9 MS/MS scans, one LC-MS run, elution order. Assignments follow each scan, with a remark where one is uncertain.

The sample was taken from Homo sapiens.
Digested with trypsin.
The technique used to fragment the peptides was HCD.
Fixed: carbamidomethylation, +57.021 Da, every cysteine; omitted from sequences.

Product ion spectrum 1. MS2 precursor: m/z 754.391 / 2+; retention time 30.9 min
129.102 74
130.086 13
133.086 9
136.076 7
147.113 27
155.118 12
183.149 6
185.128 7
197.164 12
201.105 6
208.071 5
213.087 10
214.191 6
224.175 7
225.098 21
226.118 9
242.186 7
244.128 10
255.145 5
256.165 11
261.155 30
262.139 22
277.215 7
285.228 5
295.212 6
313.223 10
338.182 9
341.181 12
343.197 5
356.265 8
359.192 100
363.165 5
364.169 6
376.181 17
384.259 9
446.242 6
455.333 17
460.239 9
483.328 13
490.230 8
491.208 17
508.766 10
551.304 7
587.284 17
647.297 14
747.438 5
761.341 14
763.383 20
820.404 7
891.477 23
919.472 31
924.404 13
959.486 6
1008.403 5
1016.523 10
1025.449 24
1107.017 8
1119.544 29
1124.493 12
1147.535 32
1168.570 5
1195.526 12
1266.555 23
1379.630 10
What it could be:
1) KLAAVTYNGVDN[Deamidated]NK (confidence 65%)
2) KLAAVTYNGVDNN[Deamidated]K (confidence 35%)
The site of the modification is ambiguous.
Precursor neutral mass: 1506.767 Da
Peak labels, taking the likeliest candidate: 147.113 [y(1)] | 261.155 [y(2)] | 376.181 [y(3)] | 491.208 [y(4)] | 647.297 [y(6)] | 761.341 [y(7)] | 924.404 [y(8)] | 1025.449 [y(9)] | 242.186 [b(2)] | 313.223 [b(3)] | 384.259 [b(4)] | 483.328 [b(5)] | 747.438 [b(7)] | 129.102 [y(1)-H2O] | 130.086 [y(1)-NH3] | 244.128 [y(2)-NH3] | 224.175 [b(2)-H2O] | 295.212 [b(3)-H2O] | 214.191 [a(2)] | 285.228 [a(3)] | 356.265 [a(4)] | 455.333 [a(5)] | 256.165 [internal LAA] | 343.197 [internal AAVT] | 136.076 [imm(Y)]

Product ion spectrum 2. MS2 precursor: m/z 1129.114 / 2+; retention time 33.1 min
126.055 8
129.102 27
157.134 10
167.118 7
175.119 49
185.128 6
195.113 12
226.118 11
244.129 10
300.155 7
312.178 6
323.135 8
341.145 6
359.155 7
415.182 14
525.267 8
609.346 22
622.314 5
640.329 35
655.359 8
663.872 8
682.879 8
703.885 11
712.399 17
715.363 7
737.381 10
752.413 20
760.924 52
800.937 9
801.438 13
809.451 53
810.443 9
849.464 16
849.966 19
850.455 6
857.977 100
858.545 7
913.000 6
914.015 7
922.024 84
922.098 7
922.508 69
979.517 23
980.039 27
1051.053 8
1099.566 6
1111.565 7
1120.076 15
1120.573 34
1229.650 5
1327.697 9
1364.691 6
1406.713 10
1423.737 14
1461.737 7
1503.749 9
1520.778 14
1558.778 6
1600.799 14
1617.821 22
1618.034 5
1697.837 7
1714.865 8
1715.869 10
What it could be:
1) ALDDKPPPPPPPVGNRPSIHR (confidence 99%)
Theoretical neutral mass: 2256.2127 Da; Precursor neutral mass: 2256.213 Da
Peak labels: 175.119 [y(1)] | 312.178 [y(2)] | 609.346 [y(5)] | 663.872 [y(12)++] | 712.399 [y(13)++] | 760.924 [y(14)++] | 809.451 [y(15)++] | 857.977 [y(16)++] | 922.024 [y(17)++] | 185.128 [b(2)] | 300.155 [b(3)] | 415.182 [b(4)] | 640.329 [b(6)] | 737.381 [b(7)] | 655.359 [y(12)-NH3++] | 703.885 [y(13)-NH3++] | 752.413 [y(14)-NH3++] | 800.937 [y(15)-NH3++] | 849.464 [y(16)-NH3++] | 167.118 [b(2)-H2O] | 525.267 [b(5)-H2O] | 622.314 [b(6)-H2O] | 157.134 [a(2)] | 195.113 [internal PP] | 244.129 [internal DK] | 359.155 [internal DDK] | 801.438 [y(15)-NH3++ isotope] | 849.966 [y(16)-NH3++ isotope]

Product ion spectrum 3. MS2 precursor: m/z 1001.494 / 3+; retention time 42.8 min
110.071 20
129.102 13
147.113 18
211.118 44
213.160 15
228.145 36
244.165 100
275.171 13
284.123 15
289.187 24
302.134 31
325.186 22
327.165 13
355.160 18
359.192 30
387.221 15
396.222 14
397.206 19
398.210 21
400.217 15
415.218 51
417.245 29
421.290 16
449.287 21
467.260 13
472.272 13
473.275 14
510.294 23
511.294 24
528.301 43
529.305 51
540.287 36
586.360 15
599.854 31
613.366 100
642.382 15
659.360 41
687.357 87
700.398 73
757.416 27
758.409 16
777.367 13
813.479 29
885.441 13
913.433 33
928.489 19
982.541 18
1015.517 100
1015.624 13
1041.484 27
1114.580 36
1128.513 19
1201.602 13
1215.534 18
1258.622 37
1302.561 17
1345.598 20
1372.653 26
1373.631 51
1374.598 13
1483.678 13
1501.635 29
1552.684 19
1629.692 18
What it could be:
1) ARPSQFPEQSSSAQQNGSVSDISPVQAAK with an M+1 precursor (confidence 85%)
2) another sequence or form (confidence 15%)
Theoretical neutral mass: 3000.4537 Da; Precursor neutral mass: 3001.460 Da (M+1 peak)
Peak labels: 147.113 [y(1)] | 289.187 [y(3)] | 417.245 [y(4)] | 613.366 [y(6)] | 700.398 [y(7)] | 813.479 [y(8)] | 228.145 [b(2)] | 540.287 [b(5)] | 687.357 [b(6)] | 1373.631 [b(13)] | 129.102 [y(1)-H2O] | 400.217 [y(4)-NH3] | 885.441 [y(18)-NH3++] | 211.118 [b(2)-NH3] | 1483.678 [b(14)-H2O] | 659.360 [a(6)] | 284.123 [internal VSD-H2O] | 302.134 [internal VSD] | 325.186 [internal PVQ] | 355.160 [internal PEQ] | 396.222 [internal PVQA] | 415.218 [internal VSDI] | 467.260 [internal PVQAA]

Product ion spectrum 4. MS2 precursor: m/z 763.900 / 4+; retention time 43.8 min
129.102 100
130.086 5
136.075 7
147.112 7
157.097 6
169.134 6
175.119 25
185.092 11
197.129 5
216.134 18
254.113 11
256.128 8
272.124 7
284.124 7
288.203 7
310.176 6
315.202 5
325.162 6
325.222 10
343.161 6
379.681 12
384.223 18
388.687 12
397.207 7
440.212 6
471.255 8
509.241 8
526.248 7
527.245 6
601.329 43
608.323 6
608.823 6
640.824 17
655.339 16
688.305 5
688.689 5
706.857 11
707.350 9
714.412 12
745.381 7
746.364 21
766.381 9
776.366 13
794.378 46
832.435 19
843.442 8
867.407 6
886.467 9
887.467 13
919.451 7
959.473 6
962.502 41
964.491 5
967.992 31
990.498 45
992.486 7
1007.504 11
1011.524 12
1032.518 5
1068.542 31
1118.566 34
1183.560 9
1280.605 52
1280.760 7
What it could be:
1) [Gln->pyro-Glu]-QGRPSPTSPVKPSSPASKPDGPAELPLTDR (confidence 90%)
Theoretical neutral mass: 3051.5625 Da; Precursor neutral mass: 3051.571 Da
Peak labels: 175.119 [y(1)] | 601.329 [y(5)] | 714.412 [y(6)] | 843.442 [y(7)] | 640.824 [y(12)++] | 832.435 [y(16)++] | 967.992 [y(19)++] | 325.162 [b(3)] | 509.241 [b(5)] | 707.350 [b(7)] | 794.378 [b(8)] | 990.498 [b(10)] | 608.323 [b(12)++] | 959.473 [y(19)-NH3++] | 776.366 [b(8)-H2O] | 388.687 [b(8)-H2O++] | 766.381 [a(8)] | 962.502 [a(10)] | 254.113 [internal PSS-H2O] | 256.128 [internal SPA] | 272.124 [internal PSS] | 325.222 [internal PVK] | 343.161 [internal SSPA] | 384.223 [internal PASK] | 440.212 [internal PSSPA] | 527.245 [internal PSSPAS] | 608.823 [b(12)++ isotope]

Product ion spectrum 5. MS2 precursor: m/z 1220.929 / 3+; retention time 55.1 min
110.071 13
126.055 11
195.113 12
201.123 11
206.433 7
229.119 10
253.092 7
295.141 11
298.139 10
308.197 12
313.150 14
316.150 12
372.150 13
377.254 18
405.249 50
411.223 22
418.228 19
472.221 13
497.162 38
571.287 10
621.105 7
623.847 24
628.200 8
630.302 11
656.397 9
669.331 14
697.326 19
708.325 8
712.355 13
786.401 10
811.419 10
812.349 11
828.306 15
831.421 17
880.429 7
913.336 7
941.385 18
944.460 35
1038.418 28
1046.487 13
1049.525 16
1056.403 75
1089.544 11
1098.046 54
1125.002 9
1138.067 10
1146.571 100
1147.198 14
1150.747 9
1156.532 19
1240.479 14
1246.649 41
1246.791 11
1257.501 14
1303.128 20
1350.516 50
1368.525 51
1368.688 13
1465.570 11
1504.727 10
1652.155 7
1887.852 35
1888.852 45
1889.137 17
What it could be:
1) EVSLMHDEDPSQPPPLPEGTQEPHLLRPDAAEK with an M+1 precursor (confidence 90%)
Theoretical neutral mass: 3658.7573 Da; Precursor neutral mass: 3659.765 Da (M+1 peak)
Peak labels: 418.228 [y(4)] | 630.302 [y(6)] | 786.401 [y(7)] | 623.847 [y(11)++] | 831.421 [y(15)++] | 944.460 [y(17)++] | 1049.525 [y(19)++] | 1098.046 [y(20)++] | 1146.571 [y(21)++] | 229.119 [b(2)] | 316.150 [b(3)] | 697.326 [b(6)] | 812.349 [b(7)] | 941.385 [b(8)] | 1056.403 [b(9)] | 1240.479 [b(11)] | 1089.544 [y(20)-NH3++] | 1138.067 [y(21)-NH3++] | 298.139 [b(3)-H2O] | 411.223 [b(4)-H2O] | 1038.418 [b(9)-H2O] | 201.123 [a(2)] | 669.331 [a(6)] | 313.150 [internal PSQ] | 110.071 [imm(H)]

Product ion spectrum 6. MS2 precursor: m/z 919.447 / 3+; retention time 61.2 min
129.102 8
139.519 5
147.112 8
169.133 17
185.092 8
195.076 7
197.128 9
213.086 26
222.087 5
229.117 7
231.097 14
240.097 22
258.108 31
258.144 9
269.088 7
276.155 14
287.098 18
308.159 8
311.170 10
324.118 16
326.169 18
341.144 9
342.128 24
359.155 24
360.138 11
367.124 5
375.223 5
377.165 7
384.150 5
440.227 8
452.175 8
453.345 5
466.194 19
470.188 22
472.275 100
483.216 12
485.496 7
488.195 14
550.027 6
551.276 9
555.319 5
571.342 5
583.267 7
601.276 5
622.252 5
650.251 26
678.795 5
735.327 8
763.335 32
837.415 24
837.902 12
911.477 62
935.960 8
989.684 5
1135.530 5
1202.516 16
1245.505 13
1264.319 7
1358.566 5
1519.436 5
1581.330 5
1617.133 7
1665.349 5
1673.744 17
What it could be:
1) ETEQINGNPVPDEN[Deamidated]GHIPGWVPVEK (confidence 65%)
2) ETEQIN[Deamidated]GNPVPDENGHIPGWVPVEK (confidence 20%)
3) ETEQINGN[Deamidated]PVPDENGHIPGWVPVEK (confidence 5%)
The site of the modification is ambiguous.
Precursor neutral mass: 2755.319 Da
Peak labels, taking the likeliest candidate: 147.112 [y(1)] | 276.155 [y(2)] | 375.223 [y(3)] | 472.275 [y(4)] | 571.342 [y(5)] | 837.902 [y(15)++] | 935.960 [y(17)++] | 231.097 [b(2)] | 360.138 [b(3)] | 488.195 [b(4)] | 601.276 [b(5)] | 129.102 [y(1)-H2O] | 258.144 [y(2)-H2O] | 213.086 [b(2)-H2O] | 342.128 [b(3)-H2O] | 470.188 [b(4)-H2O] | 583.267 [b(5)-H2O] | 308.159 [internal PVE-H2O] | 311.170 [internal NPV] | 326.169 [internal PVE] | 341.144 [internal TEQ-H2O] | 359.155 [internal TEQ] | 440.227 [internal PGWV]

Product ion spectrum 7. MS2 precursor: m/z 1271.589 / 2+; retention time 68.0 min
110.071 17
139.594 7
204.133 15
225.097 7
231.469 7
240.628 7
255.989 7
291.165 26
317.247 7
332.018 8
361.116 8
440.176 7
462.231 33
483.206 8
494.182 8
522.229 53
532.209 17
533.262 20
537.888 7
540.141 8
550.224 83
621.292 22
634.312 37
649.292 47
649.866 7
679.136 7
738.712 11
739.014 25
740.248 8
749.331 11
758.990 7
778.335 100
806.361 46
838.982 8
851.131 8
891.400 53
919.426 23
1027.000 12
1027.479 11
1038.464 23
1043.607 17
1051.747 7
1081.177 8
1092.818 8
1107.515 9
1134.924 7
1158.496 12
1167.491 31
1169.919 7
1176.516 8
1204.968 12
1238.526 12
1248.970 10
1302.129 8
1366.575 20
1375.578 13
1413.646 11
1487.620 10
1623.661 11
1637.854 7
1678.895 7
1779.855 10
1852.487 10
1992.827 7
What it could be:
1) [Gln->pyro-Glu]-QVDSHVELFEAQQELGDTAGNSGK (confidence 90%)
Theoretical neutral mass: 2541.1619 Da; Precursor neutral mass: 2541.163 Da
Peak labels: 204.133 [y(2)] | 291.165 [y(3)] | 462.231 [y(5)] | 533.262 [y(6)] | 634.312 [y(7)] | 806.361 [y(9)] | 550.224 [b(5)] | 649.292 [b(6)] | 778.335 [b(7)] | 532.209 [b(5)-H2O] | 522.229 [a(5)] | 225.097 [internal SH] | 110.071 [imm(H)]

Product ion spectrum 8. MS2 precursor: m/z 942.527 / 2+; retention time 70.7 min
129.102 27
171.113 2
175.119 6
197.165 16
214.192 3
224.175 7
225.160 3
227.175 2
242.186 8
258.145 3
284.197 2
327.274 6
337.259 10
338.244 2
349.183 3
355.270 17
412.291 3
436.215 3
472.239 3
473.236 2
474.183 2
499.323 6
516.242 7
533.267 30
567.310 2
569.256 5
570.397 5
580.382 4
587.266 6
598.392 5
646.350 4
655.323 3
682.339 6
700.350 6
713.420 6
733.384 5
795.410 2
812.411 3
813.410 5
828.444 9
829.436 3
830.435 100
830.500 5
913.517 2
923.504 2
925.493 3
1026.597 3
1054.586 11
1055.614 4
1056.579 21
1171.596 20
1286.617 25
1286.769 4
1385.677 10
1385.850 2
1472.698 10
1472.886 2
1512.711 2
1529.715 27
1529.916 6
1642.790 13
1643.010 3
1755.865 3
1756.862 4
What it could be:
1) KLIGSVDDLLPSLPSSSR (confidence 99%)
Theoretical neutral mass: 1883.0364 Da; Precursor neutral mass: 1883.039 Da
Peak labels: 175.119 [y(1)] | 349.183 [y(3)] | 436.215 [y(4)] | 533.267 [y(5)] | 646.350 [y(6)] | 733.384 [y(7)] | 830.435 [y(8)] | 242.186 [b(2)] | 355.270 [b(3)] | 412.291 [b(4)] | 499.323 [b(5)] | 598.392 [b(6)] | 713.420 [b(7)] | 828.444 [b(8)] | 516.242 [y(5)-NH3] | 813.410 [y(8)-NH3] | 224.175 [b(2)-H2O] | 225.160 [b(2)-NH3] | 337.259 [b(3)-H2O] | 338.244 [b(3)-NH3] | 580.382 [b(6)-H2O] | 214.192 [a(2)] | 327.274 [a(3)] | 570.397 [a(6)] | 171.113 [internal IG] | 227.175 [internal LI] | 258.145 [internal IGS] | 284.197 [internal LIG]

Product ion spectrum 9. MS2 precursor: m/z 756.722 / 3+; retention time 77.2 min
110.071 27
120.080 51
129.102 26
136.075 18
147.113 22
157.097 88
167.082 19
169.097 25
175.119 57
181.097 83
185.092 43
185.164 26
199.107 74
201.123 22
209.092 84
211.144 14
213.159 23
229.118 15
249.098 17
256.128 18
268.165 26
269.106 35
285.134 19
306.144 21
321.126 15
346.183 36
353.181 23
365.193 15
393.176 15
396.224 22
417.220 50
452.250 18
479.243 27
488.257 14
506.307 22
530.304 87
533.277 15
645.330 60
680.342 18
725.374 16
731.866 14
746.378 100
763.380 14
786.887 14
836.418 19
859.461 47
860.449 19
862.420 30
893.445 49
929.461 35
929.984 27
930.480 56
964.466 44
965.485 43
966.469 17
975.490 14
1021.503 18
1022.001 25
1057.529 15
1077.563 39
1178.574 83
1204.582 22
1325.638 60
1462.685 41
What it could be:
1) EPPSPAVQHFTFALTDLAGNR (confidence 90%)
Theoretical neutral mass: 2267.1335 Da; Precursor neutral mass: 2267.144 Da
Peak labels: 175.119 [y(1)] | 346.183 [y(3)] | 417.220 [y(4)] | 530.304 [y(5)] | 645.330 [y(6)] | 746.378 [y(7)] | 859.461 [y(8)] | 1077.563 [y(10)] | 209.092 [b(2)-H2O] | 306.144 [b(3)-H2O] | 393.176 [b(4)-H2O] | 199.107 [a(2)] | 256.128 [internal SPA] | 268.165 [internal PAV] | 353.181 [internal PSPA] | 365.193 [internal VQH] | 396.224 [internal PAVQ] | 452.250 [internal PSPAV] | 110.071 [imm(H)] | 120.080 [imm(F)]